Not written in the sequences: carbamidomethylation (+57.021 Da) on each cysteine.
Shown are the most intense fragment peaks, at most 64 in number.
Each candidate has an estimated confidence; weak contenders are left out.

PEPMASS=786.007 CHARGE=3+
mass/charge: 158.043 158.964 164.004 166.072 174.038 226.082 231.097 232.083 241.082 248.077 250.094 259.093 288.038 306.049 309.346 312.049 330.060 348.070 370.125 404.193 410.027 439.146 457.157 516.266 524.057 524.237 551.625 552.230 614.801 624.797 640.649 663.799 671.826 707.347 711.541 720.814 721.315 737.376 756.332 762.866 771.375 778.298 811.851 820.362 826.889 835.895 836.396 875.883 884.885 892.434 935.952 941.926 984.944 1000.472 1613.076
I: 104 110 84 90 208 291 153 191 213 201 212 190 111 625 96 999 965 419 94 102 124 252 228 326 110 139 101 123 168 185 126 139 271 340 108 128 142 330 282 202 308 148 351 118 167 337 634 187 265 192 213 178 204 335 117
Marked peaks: nothing assigned
Likeliest peptide: not identified

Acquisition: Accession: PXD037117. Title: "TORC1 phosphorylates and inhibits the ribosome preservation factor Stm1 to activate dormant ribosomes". Organisms in this study: Saccharomyces cerevisiae and Homo sapiens. The sample: extract: phosphopeptides (Fe(III)-IMAC enrichment). Spectrometer: Orbitrap Fusion Lumos.